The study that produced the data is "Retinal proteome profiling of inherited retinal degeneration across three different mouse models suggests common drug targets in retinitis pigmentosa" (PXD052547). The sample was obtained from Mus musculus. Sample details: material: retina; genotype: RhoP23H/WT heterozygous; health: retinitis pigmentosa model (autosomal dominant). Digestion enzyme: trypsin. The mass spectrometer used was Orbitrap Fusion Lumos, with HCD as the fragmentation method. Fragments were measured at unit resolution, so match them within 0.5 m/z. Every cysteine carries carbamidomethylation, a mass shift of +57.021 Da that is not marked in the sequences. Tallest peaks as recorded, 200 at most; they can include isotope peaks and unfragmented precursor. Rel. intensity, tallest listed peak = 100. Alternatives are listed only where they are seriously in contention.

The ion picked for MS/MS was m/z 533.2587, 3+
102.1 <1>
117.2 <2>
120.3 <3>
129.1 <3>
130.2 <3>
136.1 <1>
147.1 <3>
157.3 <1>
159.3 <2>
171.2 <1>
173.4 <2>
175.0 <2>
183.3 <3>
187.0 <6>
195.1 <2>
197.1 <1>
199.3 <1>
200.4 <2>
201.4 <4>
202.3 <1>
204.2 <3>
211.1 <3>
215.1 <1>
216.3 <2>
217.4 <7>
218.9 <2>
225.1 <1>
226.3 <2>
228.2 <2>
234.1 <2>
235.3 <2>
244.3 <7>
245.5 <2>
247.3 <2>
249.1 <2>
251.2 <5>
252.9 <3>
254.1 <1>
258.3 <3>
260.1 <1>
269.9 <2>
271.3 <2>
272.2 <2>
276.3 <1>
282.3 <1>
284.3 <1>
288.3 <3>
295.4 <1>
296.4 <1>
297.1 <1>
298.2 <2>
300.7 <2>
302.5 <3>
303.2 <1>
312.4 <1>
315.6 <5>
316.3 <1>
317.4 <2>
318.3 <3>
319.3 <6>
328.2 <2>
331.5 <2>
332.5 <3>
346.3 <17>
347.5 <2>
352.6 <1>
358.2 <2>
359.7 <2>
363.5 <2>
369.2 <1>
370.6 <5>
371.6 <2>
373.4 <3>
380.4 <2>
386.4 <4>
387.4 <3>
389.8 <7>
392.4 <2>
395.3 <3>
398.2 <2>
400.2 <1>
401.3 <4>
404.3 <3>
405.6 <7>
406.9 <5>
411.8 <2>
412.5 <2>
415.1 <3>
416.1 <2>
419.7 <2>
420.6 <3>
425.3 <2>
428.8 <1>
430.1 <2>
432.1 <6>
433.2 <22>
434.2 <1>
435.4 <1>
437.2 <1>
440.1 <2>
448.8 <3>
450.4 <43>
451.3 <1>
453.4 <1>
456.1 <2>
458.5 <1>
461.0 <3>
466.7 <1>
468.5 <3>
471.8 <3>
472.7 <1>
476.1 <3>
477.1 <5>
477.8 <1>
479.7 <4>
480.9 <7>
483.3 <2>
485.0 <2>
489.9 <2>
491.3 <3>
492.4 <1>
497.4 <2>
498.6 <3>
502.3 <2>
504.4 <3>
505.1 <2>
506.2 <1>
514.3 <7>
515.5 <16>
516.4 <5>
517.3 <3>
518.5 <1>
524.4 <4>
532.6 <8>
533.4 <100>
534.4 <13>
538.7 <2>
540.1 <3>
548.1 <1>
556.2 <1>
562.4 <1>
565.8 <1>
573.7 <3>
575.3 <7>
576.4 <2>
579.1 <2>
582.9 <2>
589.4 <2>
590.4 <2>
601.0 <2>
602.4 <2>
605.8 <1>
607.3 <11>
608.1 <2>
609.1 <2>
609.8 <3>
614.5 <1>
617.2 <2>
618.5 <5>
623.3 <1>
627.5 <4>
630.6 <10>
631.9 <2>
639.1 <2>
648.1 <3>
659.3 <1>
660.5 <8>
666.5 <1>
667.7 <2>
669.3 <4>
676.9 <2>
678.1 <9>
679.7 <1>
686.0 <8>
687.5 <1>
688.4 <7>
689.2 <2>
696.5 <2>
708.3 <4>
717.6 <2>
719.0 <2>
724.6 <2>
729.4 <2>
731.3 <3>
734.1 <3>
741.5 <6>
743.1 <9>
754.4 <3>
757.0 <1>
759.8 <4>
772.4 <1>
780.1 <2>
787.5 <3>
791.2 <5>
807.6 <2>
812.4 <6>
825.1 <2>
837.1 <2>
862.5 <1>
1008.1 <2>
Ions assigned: 373.4 (y3 +LLK); 346.3 (b3 +DTE); 862.5 (b8); 432.1 (b8^2); 433.2 (y7^2 or b4)
Proposed sequence: DTESDVSKM(ox)SELLK - 0.70 or VCEDFGVIATFDPK - 0.05 or anything else - 0.25
More than one sequence is compatible with the scan.
Precursor neutral mass: 1596.754 Da